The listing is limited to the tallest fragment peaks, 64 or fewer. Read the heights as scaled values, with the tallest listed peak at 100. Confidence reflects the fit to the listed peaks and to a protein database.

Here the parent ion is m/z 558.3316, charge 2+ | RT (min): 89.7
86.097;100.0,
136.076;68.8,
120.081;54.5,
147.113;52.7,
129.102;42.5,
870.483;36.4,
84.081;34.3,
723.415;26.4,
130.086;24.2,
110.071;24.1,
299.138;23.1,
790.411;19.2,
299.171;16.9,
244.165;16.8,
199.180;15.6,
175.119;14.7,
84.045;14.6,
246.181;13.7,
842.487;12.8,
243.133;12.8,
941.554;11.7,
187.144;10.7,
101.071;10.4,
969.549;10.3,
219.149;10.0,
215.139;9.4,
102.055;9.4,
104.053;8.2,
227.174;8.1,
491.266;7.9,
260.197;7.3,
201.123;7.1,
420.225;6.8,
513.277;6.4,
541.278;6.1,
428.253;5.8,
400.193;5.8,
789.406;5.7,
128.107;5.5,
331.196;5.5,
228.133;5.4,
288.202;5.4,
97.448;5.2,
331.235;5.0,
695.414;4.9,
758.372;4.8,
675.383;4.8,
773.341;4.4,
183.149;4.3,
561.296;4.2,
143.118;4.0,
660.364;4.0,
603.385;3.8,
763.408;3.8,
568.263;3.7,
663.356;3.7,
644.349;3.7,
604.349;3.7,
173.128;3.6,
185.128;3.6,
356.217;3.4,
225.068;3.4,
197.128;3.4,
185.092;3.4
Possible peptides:
1. ENRLPLFVK	very strong, 99%
Formula: C52H86N14O13; Monoisotopic mass: 1114.6499 Da; Bond coverage: 5 of 8; Protein's organism: Mus musculus; Measured neutral mass: 1114.649 Da; Stretches of unproven order: E1-R3, P5-L6
Annotation:
84.045  imm. E-H2O
84.081  imm. K-NH3
86.097  imm. L/I
102.055  a_1
120.081  imm. F
129.102  y_1-H2O
130.086  y_1-NH3
147.113  y_1
246.181  y_2
400.193  b_3
513.277  b_4
603.385  y_5
695.414  a_6
723.415  b_6
842.487  a_7
870.483  b_7
941.554  a_8
969.549  b_8

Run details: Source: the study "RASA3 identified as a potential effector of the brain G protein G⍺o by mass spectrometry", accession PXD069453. The sample originates from Mus musculus. The digest was prepared with trypsin. Recorded with HCD fragmentation (instrument: Q Exactive Plus).